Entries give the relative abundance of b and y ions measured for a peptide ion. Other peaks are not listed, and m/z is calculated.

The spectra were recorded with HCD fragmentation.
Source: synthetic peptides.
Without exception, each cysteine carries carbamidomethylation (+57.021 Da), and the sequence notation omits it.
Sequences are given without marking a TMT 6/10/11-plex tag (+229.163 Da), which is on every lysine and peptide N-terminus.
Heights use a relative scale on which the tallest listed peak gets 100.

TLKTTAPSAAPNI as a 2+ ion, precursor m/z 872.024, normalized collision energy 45
132.1019[6.9] "y_1";246.1448[64.4] "y_2";331.2179[57.5] "b_1";343.1976[55.2] "y_3";414.2347[3.4] "y_4";444.3019[36.8] "b_2";537.8498[100.0] "b_6^2+";586.3762[12.6] "b_7^2+";629.8922[59.8] "b_8^2+";665.4108[11.5] "b_9^2+"
801.5599[51.7] "b_3";902.6075[26.4] "b_4";1003.6552[31.0] "b_5";1074.6923[25.3] "b_6";1258.7771[8.0] "b_8";1329.8142[4.6] "b_9"

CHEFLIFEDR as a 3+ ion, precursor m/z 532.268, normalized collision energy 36
175.1190[42.0] "y_1";264.1335[35.0] "b_2^2+";290.1459[22.0] "y_2";328.6548[100.0] "b_3^2+";390.2009[17.0] "b_1";402.1890[53.0] "b_4^2+";419.1885[10.0] "y_3";458.7310[9.0] "b_5^2+";527.2598[44.0] "b_2";566.2569[52.0] "y_4"
656.3024[34.0] "b_3";679.3409[50.0] "y_5";792.4250[28.0] "y_6";803.3708[16.0] "b_4";916.4548[7.0] "b_5";939.4935[17.0] "y_7";1068.5360[2.0] "y_8"

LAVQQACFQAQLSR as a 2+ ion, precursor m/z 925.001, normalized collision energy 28
175.1190[23.0] "y_1";262.1510[14.0] "y_2";343.2543[92.0] "b_1";375.2350[12.0] "y_3";414.2914[100.0] "b_2";503.2936[10.0] "y_4";513.3598[87.0] "b_3";574.3307[21.0] "y_5";641.4184[52.0] "b_4";702.3893[10.0] "y_6"
769.4769[39.0] "b_5";840.5141[30.0] "b_6";849.4577[15.0] "y_7";1000.5447[20.0] "b_7";1009.4884[20.0] "y_8";1080.5255[24.0] "y_9";1147.6132[7.0] "b_8";1208.5841[22.0] "y_10";1275.6718[9.0] "b_9";1336.6427[25.0] "y_11"
1346.7089[6.0] "b_10";1435.7111[16.0] "y_12";1474.7675[3.0] "b_11";1506.7482[22.0] "y_13"

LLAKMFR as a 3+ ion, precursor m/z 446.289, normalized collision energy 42
175.1190[100.0] "y_1";322.1874[16.0] "y_2";343.2543[72.0] "b_1";441.2651[7.0] "y_5^2+";442.8203[95.0] "b_4^2+";453.2278[11.0] "y_3";456.3383[52.0] "b_2";497.8071[17.0] "y_6^2+";508.3405[11.0] "b_5^2+";527.3754[32.0] "b_3"
881.5229[5.0] "y_5"

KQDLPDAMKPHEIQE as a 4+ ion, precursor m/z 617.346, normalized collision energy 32
148.0604[3.0] "y_1";276.1190[6.0] "y_2";294.2177[2.0] "b_1^2+";358.2470[1.0] "b_2^2+";389.2031[2.0] "y_3";415.7604[29.0] "b_3^2+";472.3025[17.0] "b_4^2+";572.3425[100.0] "b_9^3+";578.3423[26.0] "b_6^2+";604.6934[7.0] "b_10^3+"
613.8609[15.0] "b_7^2+";650.3797[17.0] "b_11^3+";656.3500[3.0] "y_9^2+";679.3812[6.0] "b_8^2+";693.3939[25.0] "b_12^3+";731.0886[9.0] "b_13^3+";752.3574[5.0] "y_6";830.5136[2.0] "b_3";858.0101[1.0] "b_9^2+"

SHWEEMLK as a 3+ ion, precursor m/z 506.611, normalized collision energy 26
227.6342[5.0] "b_2^2+";245.1835[3.0] "y_2^2+";310.7038[1.0] "y_3^2+";317.2022[9.0] "b_1";320.6739[39.0] "b_3^2+";376.2757[63.0] "y_1";385.1952[65.0] "b_4^2+";449.7165[93.0] "b_5^2+";454.2611[100.0] "b_2";489.3598[63.0] "y_2"
515.2367[10.0] "b_6^2+"